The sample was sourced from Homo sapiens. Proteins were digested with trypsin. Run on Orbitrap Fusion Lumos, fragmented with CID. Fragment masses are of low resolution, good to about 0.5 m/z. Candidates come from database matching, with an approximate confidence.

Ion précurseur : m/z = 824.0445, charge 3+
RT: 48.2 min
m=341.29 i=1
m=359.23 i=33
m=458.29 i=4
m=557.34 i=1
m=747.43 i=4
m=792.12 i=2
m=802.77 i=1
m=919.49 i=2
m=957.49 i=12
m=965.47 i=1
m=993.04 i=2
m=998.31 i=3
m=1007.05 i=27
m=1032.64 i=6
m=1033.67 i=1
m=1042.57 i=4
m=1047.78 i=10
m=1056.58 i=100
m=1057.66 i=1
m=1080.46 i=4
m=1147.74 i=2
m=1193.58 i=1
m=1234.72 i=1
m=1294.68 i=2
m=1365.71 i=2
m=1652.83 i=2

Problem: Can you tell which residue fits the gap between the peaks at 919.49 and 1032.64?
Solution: The spacing comes out at 113.15. That corresponds to leucine or isoleucine (L/I), residue mass 113.08.

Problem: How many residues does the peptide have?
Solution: A total of 19 residues.

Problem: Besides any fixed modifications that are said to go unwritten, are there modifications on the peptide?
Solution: Yes, a TMT 6/10/11-plex tag on the N-terminus, carbamidomethylation on C2, carbamidomethylation on C10 and oxidation on M14.

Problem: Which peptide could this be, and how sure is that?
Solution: [TMT6plex]-QC[Carbamidomethyl]TQATLDSC[Carbamidomethyl]EENM[Oxidation]VVPSR (near certain)

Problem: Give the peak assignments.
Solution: 359.23 y3; 458.29 y4; 747.43 b4; 919.49 b6; 1032.64 b7; 1147.74 b8; 1234.72 b9; 957.49 b14^2; 1007.05 b15^2; 1056.58 b16^2; 1047.78 b16-18^2; 1033.67 b7 M+1